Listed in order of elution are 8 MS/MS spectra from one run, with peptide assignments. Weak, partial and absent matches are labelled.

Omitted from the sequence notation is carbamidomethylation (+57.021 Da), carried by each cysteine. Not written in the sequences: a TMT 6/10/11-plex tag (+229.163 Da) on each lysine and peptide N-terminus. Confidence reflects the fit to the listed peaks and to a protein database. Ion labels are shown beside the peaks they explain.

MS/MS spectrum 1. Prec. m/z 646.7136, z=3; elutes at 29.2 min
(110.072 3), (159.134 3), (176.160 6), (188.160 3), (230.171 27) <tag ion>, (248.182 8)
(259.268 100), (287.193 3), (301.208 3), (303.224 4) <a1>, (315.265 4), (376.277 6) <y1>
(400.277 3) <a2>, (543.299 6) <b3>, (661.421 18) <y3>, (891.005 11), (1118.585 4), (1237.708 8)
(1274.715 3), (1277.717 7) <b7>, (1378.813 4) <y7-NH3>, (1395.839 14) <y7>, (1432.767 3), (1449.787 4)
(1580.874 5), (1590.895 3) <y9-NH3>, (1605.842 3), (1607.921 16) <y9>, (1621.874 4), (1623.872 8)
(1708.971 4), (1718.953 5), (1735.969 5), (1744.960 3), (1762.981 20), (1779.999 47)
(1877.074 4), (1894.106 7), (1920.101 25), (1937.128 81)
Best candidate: TPDKVYDREK [probable, 90%]
Elemental formula: C78[13C]12H147N18[15N]3O25; Matched intensity: 22%

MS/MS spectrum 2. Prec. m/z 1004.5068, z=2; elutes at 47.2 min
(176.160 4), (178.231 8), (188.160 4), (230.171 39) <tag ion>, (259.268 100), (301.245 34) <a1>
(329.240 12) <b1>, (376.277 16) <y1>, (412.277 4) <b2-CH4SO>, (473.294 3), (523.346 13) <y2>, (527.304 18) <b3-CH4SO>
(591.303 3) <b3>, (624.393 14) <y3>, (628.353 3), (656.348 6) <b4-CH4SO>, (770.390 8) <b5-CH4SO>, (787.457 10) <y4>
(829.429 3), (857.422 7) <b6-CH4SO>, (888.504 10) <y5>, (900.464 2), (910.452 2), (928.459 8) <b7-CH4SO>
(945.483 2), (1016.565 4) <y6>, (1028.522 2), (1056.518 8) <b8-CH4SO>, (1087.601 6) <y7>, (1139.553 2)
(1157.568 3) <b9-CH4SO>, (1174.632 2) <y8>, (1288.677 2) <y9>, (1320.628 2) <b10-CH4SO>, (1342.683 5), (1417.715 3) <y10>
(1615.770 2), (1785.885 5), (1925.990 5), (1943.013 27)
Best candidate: VM(ox)DENSAQTYTFK [confident, 99%]
Elemental formula: C82[13C]8H140N18[15N]2O29S; Matched intensity: 56%

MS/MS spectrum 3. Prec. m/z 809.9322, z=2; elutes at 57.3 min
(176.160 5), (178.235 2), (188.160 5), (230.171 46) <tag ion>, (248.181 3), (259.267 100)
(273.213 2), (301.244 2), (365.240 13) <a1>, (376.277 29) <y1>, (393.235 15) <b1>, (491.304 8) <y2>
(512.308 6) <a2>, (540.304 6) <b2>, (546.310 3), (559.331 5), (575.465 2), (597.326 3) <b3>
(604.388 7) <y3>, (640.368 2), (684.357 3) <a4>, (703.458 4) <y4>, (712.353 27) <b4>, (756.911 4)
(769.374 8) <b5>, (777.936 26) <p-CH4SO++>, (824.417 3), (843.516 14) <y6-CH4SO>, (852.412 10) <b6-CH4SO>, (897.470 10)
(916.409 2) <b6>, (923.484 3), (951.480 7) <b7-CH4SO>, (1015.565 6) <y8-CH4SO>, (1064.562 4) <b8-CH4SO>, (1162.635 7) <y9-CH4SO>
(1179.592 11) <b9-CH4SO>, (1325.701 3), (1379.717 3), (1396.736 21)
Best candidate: YFGDGM(ox)VIDK [confident, 99%]
Elemental formula: C68[13C]8H117N13[15N]2O21S; Matched intensity: 59%

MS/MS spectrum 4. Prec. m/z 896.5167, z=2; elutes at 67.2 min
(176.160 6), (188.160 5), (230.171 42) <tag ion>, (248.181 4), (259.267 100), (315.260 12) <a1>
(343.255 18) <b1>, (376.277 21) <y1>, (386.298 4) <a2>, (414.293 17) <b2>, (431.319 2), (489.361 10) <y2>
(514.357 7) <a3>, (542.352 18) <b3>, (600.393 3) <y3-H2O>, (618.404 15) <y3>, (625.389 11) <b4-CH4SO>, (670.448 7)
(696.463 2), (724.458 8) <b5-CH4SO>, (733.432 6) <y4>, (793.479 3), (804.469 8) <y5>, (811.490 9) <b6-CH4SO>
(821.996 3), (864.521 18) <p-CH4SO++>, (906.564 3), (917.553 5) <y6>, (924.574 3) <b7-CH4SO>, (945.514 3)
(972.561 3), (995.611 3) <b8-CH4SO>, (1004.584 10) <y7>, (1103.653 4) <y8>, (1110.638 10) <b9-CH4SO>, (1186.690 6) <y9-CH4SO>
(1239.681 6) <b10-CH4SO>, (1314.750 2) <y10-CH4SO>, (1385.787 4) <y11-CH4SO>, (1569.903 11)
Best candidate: LAQM(ox)VSLADEIK [confident, 99%]
Elemental formula: C73[13C]8H140N16[15N]2O24S; Matched intensity: 65%

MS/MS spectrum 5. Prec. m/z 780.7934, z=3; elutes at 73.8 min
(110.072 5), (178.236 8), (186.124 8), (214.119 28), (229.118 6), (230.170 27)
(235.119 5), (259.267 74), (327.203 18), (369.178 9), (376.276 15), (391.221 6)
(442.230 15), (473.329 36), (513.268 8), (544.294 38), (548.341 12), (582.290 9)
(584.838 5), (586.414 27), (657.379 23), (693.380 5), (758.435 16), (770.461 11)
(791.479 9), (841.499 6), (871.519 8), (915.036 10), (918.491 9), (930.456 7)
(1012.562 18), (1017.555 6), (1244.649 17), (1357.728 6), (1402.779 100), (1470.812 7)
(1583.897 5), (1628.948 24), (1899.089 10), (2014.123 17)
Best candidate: unidentified

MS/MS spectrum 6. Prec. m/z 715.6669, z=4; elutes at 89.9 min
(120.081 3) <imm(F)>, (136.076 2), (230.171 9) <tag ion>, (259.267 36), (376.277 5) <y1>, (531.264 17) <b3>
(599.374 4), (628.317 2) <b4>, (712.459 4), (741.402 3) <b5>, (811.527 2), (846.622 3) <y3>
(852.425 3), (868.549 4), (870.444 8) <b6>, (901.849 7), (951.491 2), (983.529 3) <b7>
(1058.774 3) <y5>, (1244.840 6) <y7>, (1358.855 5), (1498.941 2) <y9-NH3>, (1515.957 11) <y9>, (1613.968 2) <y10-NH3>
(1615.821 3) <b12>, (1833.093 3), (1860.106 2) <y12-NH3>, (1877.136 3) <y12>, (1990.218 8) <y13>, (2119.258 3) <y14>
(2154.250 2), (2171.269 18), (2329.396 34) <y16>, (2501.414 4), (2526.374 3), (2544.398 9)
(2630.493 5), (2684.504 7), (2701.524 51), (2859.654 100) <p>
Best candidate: EGDPLEIFVDRDGEVILKK [confident, 99%]
Elemental formula: C121[13C]12H218N27[15N]3O38; Matched intensity: 57%

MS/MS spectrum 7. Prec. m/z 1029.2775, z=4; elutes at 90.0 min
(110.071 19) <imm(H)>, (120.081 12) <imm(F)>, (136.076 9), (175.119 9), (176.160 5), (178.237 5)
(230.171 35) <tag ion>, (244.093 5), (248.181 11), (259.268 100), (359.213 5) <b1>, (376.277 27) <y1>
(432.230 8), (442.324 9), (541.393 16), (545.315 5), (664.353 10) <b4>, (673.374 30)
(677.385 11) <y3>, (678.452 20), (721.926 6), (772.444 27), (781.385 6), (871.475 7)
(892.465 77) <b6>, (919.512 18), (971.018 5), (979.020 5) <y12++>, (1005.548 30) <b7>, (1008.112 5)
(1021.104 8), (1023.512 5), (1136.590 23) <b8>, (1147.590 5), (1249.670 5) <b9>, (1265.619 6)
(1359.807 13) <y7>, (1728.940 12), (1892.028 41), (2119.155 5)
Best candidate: EFGTLDIMINNAGLENPVPSHEM(ox)PLKDWDK [probable, 90%]
Elemental formula: C175[13C]12H292N41[15N]3O55S2; Matched intensity: 41%

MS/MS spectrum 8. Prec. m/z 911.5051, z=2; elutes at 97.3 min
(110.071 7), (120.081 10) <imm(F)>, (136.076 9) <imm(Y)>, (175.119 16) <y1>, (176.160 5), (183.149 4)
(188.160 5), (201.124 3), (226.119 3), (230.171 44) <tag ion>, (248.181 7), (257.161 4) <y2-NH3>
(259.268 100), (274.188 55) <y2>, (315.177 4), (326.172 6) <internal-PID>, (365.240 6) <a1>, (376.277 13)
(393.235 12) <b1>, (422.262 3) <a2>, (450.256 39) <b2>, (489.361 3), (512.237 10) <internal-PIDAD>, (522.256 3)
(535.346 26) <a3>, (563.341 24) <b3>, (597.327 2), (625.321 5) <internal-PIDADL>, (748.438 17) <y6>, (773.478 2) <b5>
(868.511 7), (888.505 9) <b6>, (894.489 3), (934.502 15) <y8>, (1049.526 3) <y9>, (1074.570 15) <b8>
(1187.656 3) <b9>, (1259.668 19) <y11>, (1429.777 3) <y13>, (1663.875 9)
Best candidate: YGIPIDADLVFDVR [confident, 99%]
Elemental formula: C82[13C]4H133N18[15N]O24; Matched intensity: 67%

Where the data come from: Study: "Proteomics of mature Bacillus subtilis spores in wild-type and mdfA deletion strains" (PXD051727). Sample species: Bacillus subtilis PY79. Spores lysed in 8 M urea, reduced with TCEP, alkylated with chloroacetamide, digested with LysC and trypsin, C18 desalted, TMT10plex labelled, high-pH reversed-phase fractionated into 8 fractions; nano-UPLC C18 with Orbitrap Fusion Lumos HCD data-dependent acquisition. The sample: strain: PY79; material: mature spores; extract: high pH reversed-phase peptide fraction; fraction: 4. Enzymatic digestion was performed using trypsin.